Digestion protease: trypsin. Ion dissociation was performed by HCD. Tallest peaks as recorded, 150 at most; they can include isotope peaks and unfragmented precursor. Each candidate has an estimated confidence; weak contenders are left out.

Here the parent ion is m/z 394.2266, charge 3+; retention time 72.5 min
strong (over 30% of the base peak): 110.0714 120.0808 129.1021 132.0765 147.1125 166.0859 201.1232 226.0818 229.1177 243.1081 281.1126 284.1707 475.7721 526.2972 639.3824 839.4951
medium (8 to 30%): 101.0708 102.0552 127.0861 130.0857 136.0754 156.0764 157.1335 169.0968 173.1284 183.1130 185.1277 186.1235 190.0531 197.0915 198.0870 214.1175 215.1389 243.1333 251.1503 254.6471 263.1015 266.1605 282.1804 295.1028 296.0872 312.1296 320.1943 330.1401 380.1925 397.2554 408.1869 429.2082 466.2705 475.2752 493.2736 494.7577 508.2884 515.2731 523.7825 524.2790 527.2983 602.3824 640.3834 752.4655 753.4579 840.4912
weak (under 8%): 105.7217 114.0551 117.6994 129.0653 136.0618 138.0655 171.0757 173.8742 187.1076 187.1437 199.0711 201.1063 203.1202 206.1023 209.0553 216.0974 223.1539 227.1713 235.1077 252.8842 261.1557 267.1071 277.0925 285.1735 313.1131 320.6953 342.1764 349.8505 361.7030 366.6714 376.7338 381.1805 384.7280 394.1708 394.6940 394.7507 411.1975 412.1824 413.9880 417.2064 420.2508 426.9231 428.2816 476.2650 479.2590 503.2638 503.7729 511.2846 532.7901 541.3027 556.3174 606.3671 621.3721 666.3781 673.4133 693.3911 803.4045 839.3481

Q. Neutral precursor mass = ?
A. Mass (neutral) 1179.658 Da, computed as (m/z − 1.00728) × 3.

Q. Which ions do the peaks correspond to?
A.
147.1125,y1 +K
284.1707,y2 +H
397.2554,y3 +L
526.2972,y4 +E
639.3824,y5 +L
320.1943,y5++
752.4655,y6 +L
376.7338,y6++
839.4951,y7 +S
420.2508,y7++
541.3027,y9++ +NQ
214.1175,b2 +VN
342.1764,b3 +Q
429.2082,b4 +S
129.1021,y1-H2O
130.0857,y1-NH3
266.1605,y2-H2O
508.2884,y4-H2O
254.6471,y4-H2O++
621.3721,y5-H2O
475.2752,y8-H2O++
475.7721,y8-NH3++
532.7901,y9-NH3++
197.0915,b2-NH3
411.1975,b4-H2O
412.1824,b4-NH3
524.2790,b5-H2O
186.1235,a2
312.1296,int. NQS-H2O
330.1401,int. NQS
380.1925,int. ELH
493.2736,int. LELH
101.0708,Imm-Q
102.0552,Imm-E
110.0714,Imm-H
285.1735,y2 M+1
320.6953,y5++ M+1
527.2983,y4 M+1
640.3834,y5 M+1
840.4912,y7 M+1

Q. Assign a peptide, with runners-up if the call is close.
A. VNQSLLELHK
Confidence in the match: very high

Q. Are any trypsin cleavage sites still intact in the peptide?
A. It has none.

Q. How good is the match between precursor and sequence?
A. Referenced to the computed m/z of 394.2277, the error is -2.7 ppm.

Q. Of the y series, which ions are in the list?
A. y1, y2, y3, y4, y5, y6, y7 and y9.